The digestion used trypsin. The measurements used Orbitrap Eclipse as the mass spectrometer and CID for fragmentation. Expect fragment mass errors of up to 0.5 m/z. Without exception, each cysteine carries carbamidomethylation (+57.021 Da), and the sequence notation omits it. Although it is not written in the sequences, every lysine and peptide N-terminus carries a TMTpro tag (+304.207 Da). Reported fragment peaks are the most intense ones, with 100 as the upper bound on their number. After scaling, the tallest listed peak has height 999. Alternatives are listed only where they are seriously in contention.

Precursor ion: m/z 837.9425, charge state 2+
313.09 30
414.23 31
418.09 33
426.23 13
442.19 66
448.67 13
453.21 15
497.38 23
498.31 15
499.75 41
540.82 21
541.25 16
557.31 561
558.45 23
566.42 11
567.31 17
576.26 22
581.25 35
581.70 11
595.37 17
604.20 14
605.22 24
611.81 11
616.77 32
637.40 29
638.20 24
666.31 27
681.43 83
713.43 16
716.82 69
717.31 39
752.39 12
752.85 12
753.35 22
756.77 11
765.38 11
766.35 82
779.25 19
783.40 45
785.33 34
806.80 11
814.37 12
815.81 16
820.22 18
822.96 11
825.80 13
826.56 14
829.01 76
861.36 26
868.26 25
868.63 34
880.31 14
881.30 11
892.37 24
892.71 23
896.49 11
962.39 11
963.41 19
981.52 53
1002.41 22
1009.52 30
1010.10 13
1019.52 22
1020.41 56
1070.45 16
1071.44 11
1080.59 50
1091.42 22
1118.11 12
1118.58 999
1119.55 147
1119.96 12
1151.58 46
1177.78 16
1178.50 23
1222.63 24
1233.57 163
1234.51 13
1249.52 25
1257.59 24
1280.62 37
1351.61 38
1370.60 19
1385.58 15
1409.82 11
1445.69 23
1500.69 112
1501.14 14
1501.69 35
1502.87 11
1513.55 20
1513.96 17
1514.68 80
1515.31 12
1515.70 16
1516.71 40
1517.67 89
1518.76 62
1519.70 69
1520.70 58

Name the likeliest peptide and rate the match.
HDPELLAAAYDR (very strong)

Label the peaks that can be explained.
414.23 (a1), 442.19 (b1), 557.31 (b2), 558.45 (b2 13C), 666.31 (y6), 766.35 (b4-NH3), 783.40 (b4), 829.01 (precursor-H2O++), 892.37 (y8), 981.52 (a6), 1009.52 (b6), 1080.59 (b7), 1118.58 (y10), 1119.55 (y10 13C), 1151.58 (b8), 1222.63 (b9), 1233.57 (y11), 1234.51 (y11 13C), 1500.69 (b11)

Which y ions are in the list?
y6, y8, y10 and y11.

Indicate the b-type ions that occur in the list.
b1, b2, b4, b6, b7, b8, b9 and b11.

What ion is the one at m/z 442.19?
m/z 442.19 = b1; the first residue (H), charge 1+.

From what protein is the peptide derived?
Putative gluconeogenesis factor (KY5_1874c, A0A291Q5K8), residues 317 to 328.